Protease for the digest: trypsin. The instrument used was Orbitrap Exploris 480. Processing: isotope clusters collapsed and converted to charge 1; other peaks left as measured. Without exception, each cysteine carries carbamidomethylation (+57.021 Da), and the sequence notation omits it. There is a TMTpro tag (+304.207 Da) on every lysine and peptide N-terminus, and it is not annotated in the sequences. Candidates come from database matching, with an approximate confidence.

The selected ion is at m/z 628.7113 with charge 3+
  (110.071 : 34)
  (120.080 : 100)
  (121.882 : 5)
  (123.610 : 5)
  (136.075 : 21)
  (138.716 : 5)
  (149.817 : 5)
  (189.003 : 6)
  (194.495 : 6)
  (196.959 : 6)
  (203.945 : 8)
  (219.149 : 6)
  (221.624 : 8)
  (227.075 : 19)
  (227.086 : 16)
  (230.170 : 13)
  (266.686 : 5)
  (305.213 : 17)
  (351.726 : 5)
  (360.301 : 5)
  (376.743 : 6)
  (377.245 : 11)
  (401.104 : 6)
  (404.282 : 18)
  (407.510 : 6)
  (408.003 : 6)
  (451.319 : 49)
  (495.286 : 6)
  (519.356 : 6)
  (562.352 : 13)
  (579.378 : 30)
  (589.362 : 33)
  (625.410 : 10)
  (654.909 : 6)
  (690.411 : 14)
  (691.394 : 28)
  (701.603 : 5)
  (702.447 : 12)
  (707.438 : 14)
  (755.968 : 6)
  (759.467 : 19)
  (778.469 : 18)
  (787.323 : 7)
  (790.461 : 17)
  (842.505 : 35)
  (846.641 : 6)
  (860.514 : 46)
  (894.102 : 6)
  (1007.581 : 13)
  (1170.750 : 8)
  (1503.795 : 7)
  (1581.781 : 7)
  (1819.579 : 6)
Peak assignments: 120.080 [F immonium] | 451.319 [y_1] | 860.514 [b_6] | 842.505 [b_6-H2O] | 589.362 [b_3] | 579.378 [y_2] | 759.467 [b_5] | 778.469 [y_4] | 404.282 [b_1] | 305.213 [whole tag] | 690.411 [y_3-NH3] | 707.438 [y_3] | 562.352 [y_2-NH3] | 1007.581 [b_7] | 702.447 [b_4]
Proposed peptide: VQGLGTFVAQQK - 99%
Modified residues: only the fixed ones
Formula: C73[13C]14H144N18[15N]4O23
Precursor mass error: -0.3 ppm
Matched intensity: 56%
Bonds covered: 10 of 11
Observed mass: 1883.112 Da
Stretches of unproven order: Q2-G3